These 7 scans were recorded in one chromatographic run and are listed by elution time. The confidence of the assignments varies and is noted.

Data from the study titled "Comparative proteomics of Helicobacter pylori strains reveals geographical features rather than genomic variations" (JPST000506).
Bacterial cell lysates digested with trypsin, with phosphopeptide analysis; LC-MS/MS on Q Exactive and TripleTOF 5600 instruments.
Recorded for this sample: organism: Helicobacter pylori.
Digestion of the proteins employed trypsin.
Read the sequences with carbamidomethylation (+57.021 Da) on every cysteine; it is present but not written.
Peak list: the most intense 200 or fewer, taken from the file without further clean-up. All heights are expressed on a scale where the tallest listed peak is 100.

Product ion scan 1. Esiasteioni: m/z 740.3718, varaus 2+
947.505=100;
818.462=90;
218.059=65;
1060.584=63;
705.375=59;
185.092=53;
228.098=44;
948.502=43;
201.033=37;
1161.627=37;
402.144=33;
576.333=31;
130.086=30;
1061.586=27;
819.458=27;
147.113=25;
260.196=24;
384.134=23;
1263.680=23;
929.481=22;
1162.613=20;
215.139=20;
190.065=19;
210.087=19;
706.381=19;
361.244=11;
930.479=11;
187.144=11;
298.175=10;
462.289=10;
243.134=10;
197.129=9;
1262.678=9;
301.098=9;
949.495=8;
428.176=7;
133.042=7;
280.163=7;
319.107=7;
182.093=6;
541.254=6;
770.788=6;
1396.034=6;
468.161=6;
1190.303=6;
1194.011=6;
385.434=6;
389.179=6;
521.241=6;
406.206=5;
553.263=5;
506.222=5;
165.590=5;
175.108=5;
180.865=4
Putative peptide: GCTTLEIENTTIK
Posterior probability: 0.99
Other possibilities: none found
Labelled peaks: 147.113 y(1) +K, 260.196 y(2) +I, 361.244 y(3) +T, 462.289 y(4) +T, 576.333 y(5) +N, 705.375 y(6) +E, 818.462 y(7) +I, 947.505 y(8) +E, 1060.584 y(9) +L, 1161.627 y(10) +T, 1262.678 y(11) +T, 218.059 b(2) +GC, 319.107 b(3) +T, 130.086 y(1)-NH3, 301.098 b(3)-H2O, 402.144 b(4)-H2O, 190.065 a(2), 187.144 int. TL-CO, 197.129 int. TL-H2O, 215.139 int. TL, 243.134 int. LE, 133.042 immonium C(cam), 706.381 y(6) iso1, 948.502 y(8) iso1, 1061.586 y(9) iso1

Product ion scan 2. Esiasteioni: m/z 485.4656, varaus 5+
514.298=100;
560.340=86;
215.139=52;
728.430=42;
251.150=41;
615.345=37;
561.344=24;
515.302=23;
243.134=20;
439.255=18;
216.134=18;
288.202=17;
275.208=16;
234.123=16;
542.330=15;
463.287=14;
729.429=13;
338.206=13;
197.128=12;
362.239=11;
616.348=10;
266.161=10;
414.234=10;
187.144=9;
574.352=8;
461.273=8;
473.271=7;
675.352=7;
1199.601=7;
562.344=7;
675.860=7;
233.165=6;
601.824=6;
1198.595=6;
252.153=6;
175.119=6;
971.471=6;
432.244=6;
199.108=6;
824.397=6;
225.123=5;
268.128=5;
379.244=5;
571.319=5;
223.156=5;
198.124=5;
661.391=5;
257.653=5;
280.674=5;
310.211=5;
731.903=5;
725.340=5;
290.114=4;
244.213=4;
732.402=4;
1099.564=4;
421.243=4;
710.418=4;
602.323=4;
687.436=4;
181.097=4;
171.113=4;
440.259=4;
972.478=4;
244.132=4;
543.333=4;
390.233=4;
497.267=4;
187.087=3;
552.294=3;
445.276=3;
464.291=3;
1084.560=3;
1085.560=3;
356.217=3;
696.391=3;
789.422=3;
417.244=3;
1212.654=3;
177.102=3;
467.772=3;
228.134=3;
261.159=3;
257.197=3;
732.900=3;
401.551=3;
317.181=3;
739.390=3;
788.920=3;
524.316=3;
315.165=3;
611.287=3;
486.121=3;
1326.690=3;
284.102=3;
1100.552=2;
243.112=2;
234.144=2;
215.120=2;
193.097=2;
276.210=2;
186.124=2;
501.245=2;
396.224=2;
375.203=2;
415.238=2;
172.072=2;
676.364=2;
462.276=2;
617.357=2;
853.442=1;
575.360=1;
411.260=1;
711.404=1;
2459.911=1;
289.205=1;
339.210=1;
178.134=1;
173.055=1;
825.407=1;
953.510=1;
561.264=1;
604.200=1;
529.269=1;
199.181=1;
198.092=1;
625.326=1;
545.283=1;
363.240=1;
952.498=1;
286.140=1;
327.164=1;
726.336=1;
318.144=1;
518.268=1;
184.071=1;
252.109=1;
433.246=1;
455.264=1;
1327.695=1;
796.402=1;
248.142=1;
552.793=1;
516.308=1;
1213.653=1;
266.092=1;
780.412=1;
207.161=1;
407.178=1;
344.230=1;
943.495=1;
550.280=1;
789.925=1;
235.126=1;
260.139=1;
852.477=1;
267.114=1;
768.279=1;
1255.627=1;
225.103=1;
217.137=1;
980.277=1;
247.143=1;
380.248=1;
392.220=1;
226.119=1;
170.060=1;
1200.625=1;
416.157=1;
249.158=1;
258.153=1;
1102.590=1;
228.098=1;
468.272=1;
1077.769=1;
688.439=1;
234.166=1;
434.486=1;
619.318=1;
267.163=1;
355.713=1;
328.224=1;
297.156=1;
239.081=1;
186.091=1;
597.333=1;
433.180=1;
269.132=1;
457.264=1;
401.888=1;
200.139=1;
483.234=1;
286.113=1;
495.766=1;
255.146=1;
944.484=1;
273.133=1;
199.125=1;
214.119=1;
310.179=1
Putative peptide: IHKPGYGVHNVFINWTPTSKK
Posterior probability: 0.99
Other possibilities: none found
Labelled peaks: 275.208 y(2) +KK, 362.239 y(3) +S, 463.287 y(4) +T, 560.340 y(5) +P, 280.674 y(5)^2, 661.391 y(6) +T, 251.150 b(2) +IH, 379.244 b(3) +K, 696.391 b(6) +PGY, 852.477 b(8) +GV, 552.294 b(10)^2 +HN, 601.824 b(11)^2 +V, 401.551 b(11)^3, 675.352 b(12)^2 +F, 731.903 b(13)^2 +I, 788.920 b(14)^2 +N, 257.197 y(2)-H2O, 344.230 y(3)-H2O, 445.276 y(4)-H2O, 542.330 y(5)-H2O, 943.495 y(8)-H2O, 944.484 y(8)-NH3, 1085.560 b(10)-H2O, 780.412 b(14)-NH3^2, 223.156 a(2), 268.128 int. PTS-H2O, 286.140 int. PTS, 317.181 int. TSK, 318.144 int. PGY, 375.203 int. FIN, 414.234 int. PTSK, 252.153 b(2) iso1, 269.132 int. PTS-H2O iso1, 276.210 y(2) iso1, 363.240 y(3) iso1, 380.248 b(3) iso1, 401.888 b(11)^3 iso1, 415.238 int. PTSK iso1, 464.291 y(4) iso1, 543.333 y(5)-H2O iso1, 552.793 b(10)^2 iso1, 561.344 y(5) iso1, 562.344 y(5) iso2, 602.323 b(11)^2 iso1, 732.402 b(13)^2 iso1, 732.900 b(13)^2 iso2, 789.422 b(14)^2 iso1, 789.925 b(14)^2 iso2

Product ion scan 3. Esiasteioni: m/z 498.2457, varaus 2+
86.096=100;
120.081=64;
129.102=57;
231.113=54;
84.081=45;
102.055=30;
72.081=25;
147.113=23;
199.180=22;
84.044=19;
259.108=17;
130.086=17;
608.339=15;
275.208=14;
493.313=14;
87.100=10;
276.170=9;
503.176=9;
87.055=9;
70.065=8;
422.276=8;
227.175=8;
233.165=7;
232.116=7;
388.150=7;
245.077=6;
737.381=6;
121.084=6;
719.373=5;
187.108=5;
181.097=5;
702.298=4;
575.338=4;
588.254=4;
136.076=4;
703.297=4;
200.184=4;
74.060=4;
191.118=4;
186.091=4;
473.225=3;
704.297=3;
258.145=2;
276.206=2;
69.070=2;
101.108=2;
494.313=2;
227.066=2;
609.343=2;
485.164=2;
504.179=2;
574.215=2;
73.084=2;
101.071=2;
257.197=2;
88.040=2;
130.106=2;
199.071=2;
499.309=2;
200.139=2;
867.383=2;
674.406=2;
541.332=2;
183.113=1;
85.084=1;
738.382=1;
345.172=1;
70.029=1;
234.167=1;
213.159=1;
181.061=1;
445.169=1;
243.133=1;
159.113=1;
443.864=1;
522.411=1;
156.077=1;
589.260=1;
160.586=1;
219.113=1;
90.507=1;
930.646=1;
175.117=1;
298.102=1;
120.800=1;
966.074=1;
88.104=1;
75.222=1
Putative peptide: [-17.0265]-QFEDAFKK
Posterior probability: 0.99
Other possibilities: none found
Species: Helicobacter pylori
Labelled peaks: 147.113 y(1) +K, 275.208 y(2) +K, 422.276 y(3) +F, 493.313 y(4) +A, 608.339 y(5) +D, 737.381 y(6) +E, 259.108 b(2) +[-17.0265]-QF, 388.150 b(3) +E, 503.176 b(4) +D, 574.215 b(5) +A, 129.102 y(1)-H2O, 130.086 y(1)-NH3, 257.197 y(2)-H2O, 719.373 y(6)-H2O, 485.164 b(4)-H2O, 84.044 a(1), 231.113 a(2), 84.081 immonium K-NH3, 88.040 immonium D, 101.071 immonium Q, 101.108 immonium K, 102.055 immonium E, 120.081 immonium F, 85.084 immonium K-NH3 iso1, 121.084 immonium F iso1, 130.106 y(1)-H2O iso1, 232.116 a(2) iso1, 494.313 y(4) iso1, 504.179 b(4) iso1, 609.343 y(5) iso1, 738.382 y(6) iso1

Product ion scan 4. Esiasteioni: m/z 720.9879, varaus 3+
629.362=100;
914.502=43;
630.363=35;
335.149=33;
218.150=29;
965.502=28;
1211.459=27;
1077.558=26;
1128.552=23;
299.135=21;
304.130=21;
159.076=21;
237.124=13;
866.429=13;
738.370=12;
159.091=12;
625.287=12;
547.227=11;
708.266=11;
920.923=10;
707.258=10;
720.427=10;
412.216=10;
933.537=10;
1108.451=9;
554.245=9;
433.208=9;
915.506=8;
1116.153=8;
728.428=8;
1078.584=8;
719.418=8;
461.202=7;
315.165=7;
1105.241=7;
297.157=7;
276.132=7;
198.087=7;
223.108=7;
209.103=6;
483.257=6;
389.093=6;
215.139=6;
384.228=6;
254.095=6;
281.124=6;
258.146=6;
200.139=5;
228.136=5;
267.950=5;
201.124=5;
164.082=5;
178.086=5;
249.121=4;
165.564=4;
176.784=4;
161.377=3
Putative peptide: GTYSM[+15.9949]EFDHYGEVPSNIAK
Posterior probability: 0.90
Other possibilities: none found
Species: Helicobacter pylori
Labelled peaks: 218.150 y(2) +AK, 629.362 y(6), 728.428 y(7) +V, 914.502 y(9) +GE, 1077.558 y(10) +Y, 159.076 b(2) +GT, 200.139 y(2)-H2O, 201.124 y(2)-NH3, 258.146 y(5)-NH3^2, 304.130 b(3)-H2O, 708.266 b(12)-H2O^2, 281.124 int. PSN-H2O, 299.135 int. PSN, 412.216 int. PSNI, 483.257 int. PSNIA, 630.363 y(6) iso1, 915.506 y(9) iso1
Likely interfering peptide: QSVYVQLAYDEK, 2+, precursor 721.86. Ions: 315.165 b(3), 554.245 y(4), 625.287 y(5), 738.370 y(6), 866.429 y(7), 1128.552 y(9)

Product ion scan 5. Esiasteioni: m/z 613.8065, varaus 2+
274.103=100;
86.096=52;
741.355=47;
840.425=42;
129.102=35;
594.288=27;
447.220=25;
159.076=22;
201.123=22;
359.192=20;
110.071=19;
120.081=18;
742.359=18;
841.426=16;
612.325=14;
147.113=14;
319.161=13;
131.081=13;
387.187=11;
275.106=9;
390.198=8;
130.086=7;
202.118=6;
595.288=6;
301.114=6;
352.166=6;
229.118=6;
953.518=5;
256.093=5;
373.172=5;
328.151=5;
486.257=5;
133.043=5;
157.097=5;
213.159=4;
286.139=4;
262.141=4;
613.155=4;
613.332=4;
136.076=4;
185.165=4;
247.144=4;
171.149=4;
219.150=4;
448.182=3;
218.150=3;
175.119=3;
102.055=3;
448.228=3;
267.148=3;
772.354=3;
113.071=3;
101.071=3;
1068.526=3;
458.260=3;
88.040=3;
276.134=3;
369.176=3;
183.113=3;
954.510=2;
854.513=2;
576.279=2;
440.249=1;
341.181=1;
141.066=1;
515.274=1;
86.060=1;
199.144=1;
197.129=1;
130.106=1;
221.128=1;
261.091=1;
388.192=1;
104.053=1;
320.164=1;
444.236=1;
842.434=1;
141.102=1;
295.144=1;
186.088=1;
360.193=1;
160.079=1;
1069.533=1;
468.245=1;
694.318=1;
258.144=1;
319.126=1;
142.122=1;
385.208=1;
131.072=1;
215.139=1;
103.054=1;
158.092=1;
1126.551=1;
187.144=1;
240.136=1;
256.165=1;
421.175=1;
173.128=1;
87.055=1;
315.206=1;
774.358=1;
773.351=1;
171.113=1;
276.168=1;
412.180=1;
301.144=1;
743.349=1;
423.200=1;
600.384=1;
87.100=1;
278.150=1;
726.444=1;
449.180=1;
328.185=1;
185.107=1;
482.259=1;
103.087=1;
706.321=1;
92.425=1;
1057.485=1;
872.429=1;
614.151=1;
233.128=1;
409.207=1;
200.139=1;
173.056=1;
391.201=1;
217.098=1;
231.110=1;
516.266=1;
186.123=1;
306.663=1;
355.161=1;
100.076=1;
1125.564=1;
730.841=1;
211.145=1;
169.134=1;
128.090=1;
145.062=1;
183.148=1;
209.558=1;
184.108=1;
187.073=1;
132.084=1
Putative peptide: TGDIVFFGAGDK
Posterior probability: 0.99
Other possibilities: none found
Species: Helicobacter pylori
Labelled peaks: 147.113 y(1) +K, 262.141 y(2) +D, 319.161 y(3) +G, 390.198 y(4) +A, 447.220 y(5) +G, 594.288 y(6) +F, 741.355 y(7) +F, 840.425 y(8) +V, 1068.526 y(10) +DI, 1125.564 y(11) +G, 159.076 b(2) +TG, 274.103 b(3) +D, 387.187 b(4) +I, 486.257 b(5) +V, 129.102 y(1)-H2O, 130.086 y(1)-NH3, 373.172 y(4)-NH3, 576.279 y(6)-H2O, 141.066 b(2)-H2O, 256.093 b(3)-H2O, 369.176 b(4)-H2O, 468.245 b(5)-H2O, 131.081 a(2), 359.192 a(4), 458.260 a(5), 145.062 int. GD-CO, 173.056 int. GD, 185.165 int. IV-CO, 186.088 int. GAG, 201.123 int. DI-CO, 213.159 int. IV, 219.150 int. VF-CO, 229.118 int. DI, 247.144 int. VF, 267.148 int. FF-CO, 276.134 int. FGA, 286.139 int. GDI, 295.144 int. FF, 301.114 int. GAGD, 328.185 int. DIV, 352.166 int. FFG, 385.208 int. GDIV, 423.200 int. FFGA, 86.096 immonium L/I, 88.040 immonium D, 120.081 immonium F, 87.100 immonium L/I iso1, 130.106 y(1)-H2O iso1, 132.084 a(2) iso1, 160.079 b(2) iso1, 275.106 b(3) iso1, 320.164 y(3) iso1, 360.193 a(4) iso1, 388.192 b(4) iso1, 391.201 y(4) iso1, 448.228 y(5) iso1, 595.288 y(6) iso1, 742.359 y(7) iso1, 841.426 y(8) iso1, 842.434 y(8) iso2, 1069.533 y(10) iso1

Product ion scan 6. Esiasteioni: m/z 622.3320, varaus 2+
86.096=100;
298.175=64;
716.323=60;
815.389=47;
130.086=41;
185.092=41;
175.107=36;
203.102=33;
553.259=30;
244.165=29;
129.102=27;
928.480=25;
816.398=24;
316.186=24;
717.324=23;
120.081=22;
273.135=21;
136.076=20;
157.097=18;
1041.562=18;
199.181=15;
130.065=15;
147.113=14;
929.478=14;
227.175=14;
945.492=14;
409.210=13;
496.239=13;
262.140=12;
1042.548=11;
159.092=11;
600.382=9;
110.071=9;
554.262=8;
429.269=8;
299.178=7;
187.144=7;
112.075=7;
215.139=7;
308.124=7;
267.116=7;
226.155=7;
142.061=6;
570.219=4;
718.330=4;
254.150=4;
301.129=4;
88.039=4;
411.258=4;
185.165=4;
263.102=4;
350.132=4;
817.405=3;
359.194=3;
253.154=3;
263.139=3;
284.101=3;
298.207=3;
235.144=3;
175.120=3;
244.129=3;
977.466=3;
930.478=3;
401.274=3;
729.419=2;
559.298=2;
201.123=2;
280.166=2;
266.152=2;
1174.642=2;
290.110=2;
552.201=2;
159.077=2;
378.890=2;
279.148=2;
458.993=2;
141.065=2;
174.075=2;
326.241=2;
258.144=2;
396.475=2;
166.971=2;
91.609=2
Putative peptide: TTLLVYGSFDK
Posterior probability: 0.99
Other possibilities: none found
Species: Helicobacter pylori
Labelled peaks: 147.113 y(1) +K, 262.140 y(2) +D, 409.210 y(3) +F, 496.239 y(4) +S, 553.259 y(5) +G, 716.323 y(6) +Y, 815.389 y(7) +V, 928.480 y(8) +L, 1041.562 y(9) +L, 203.102 b(2) +TT, 316.186 b(3) +L, 429.269 b(4) +L, 129.102 y(1)-H2O, 130.086 y(1)-NH3, 244.129 y(2)-H2O, 185.092 b(2)-H2O, 298.175 b(3)-H2O, 411.258 b(4)-H2O, 175.107 a(2), 401.274 a(4), 187.144 int. TL-CO, 199.181 int. LL-CO, 215.139 int. TL, 227.175 int. LL, 235.144 int. VY-CO, 263.102 int. FD, 263.139 int. VY, 308.124 int. YGS, 326.241 int. LLV, 350.132 int. SFD, 86.096 immonium L/I, 88.039 immonium D, 120.081 immonium F, 136.076 immonium Y, 299.178 b(3)-H2O iso1, 554.262 y(5) iso1, 717.324 y(6) iso1, 718.330 y(6) iso2, 816.398 y(7) iso1, 817.405 y(7) iso2, 929.478 y(8) iso1, 930.478 y(8) iso2

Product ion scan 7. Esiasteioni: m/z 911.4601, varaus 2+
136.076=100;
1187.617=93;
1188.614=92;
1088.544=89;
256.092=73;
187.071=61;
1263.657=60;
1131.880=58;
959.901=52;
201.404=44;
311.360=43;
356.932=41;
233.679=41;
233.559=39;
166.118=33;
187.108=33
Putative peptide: GESVYVVTVNDYLAHR
Posterior probability: 0.60
Other possibilities: none found
Labelled peaks: 1088.544 y(9), 1187.617 y(10) +V, 187.071 b(2) +GE, 256.092 b(3)-H2O, 187.108 int. SV, 136.076 immonium Y, 1188.614 y(10) iso1